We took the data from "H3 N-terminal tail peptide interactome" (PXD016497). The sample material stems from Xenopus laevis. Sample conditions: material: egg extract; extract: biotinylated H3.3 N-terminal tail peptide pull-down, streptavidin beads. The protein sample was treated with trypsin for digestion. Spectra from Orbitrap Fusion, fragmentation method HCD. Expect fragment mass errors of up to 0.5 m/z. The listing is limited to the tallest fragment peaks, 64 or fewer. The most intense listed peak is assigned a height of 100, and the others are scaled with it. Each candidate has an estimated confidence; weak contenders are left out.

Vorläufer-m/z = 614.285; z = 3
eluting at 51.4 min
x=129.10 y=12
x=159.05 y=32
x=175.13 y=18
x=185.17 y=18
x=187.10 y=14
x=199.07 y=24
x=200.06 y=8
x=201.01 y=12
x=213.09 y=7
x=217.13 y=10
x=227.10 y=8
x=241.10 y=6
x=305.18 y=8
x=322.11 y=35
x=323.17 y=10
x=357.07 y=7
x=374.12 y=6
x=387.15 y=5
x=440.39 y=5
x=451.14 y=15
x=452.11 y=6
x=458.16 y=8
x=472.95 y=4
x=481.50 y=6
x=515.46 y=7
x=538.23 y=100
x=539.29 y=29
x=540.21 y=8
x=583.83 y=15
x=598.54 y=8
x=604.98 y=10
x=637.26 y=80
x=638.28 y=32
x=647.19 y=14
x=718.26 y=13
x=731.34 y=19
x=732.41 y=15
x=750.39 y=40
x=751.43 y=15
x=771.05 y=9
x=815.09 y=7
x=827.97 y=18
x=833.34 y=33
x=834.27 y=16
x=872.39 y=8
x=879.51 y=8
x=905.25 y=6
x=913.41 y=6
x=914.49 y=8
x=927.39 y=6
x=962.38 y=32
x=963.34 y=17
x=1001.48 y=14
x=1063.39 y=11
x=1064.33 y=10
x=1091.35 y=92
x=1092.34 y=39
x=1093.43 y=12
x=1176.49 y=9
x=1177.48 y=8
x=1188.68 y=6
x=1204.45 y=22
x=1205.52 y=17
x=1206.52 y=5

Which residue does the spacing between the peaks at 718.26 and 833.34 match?
The peaks are 115.08 apart, matching aspartate (D) with residue mass 115.03.

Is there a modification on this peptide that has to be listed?
No reportable modification.

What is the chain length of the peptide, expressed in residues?
Peptide length = 15 residues.

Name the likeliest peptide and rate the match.
SVDRMEDEELVSEFR [very high]

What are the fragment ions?
175.13 = y1, 322.11 = y2, 451.14 = y3, 538.23 = y4, 637.26 = y5, 750.39 = y6, 879.51 = y7, 440.39 = y7(2+), 827.97 = y13(2+), 187.10 = b2, 458.16 = b4, 718.26 = b6, 833.34 = b7, 962.38 = b8, 1091.35 = b9, 1204.45 = b10, 305.18 = y2-NH3, 159.05 = a2, 452.11 = y3 isotope, 539.29 = y4 isotope, 638.28 = y5 isotope, 751.43 = y6 isotope, 834.27 = b7 isotope, 963.34 = b8 isotope, 1092.34 = b9 isotope, 1205.52 = b10 isotope